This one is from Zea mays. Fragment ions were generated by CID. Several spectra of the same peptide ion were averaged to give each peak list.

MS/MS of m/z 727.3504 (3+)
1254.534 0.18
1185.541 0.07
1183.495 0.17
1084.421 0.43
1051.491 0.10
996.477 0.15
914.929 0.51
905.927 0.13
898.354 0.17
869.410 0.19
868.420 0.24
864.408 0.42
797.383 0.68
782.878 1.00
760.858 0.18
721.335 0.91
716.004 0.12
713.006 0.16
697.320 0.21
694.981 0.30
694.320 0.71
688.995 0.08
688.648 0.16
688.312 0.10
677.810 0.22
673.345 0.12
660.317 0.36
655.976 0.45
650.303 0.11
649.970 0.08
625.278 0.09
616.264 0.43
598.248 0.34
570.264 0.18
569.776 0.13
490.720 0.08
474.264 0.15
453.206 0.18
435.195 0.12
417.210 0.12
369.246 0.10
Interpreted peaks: 474.26 -> y4 | 660.32 -> y6 +AD | 797.38 -> y7 +H | 868.42 -> y8 +A | 996.48 -> y9 +Q | 569.78 -> y11++ +AA | 677.81 -> y13++ +SE | 782.88 -> y15++ +PL | 864.41 -> y16++ +Y | 914.93 -> y17++ +T | 655.98 -> y18+++ +H | 694.32 -> y19+++ +N[+0.9840] | 453.21 -> b4 | 616.26 -> b5 +Y | 760.86 -> b14++ | 625.28 -> y12-H2O++ | 905.93 -> y17-H2O++ | 435.20 -> b4-H2O | 598.25 -> b5-H2O | 721.34 -> parent-H2O+++ | 869.41 -> y8 M+1
Top hit: VN[+0.9840]HTYPLSEAAQAHADLEGR (99%)
Formula: C93H142N28O33 | Intensity explained: 71% | Bond coverage: 12 of 19 | Order not shown by the fragments: P6-L7, S8-E9, A15-D16, L17-R20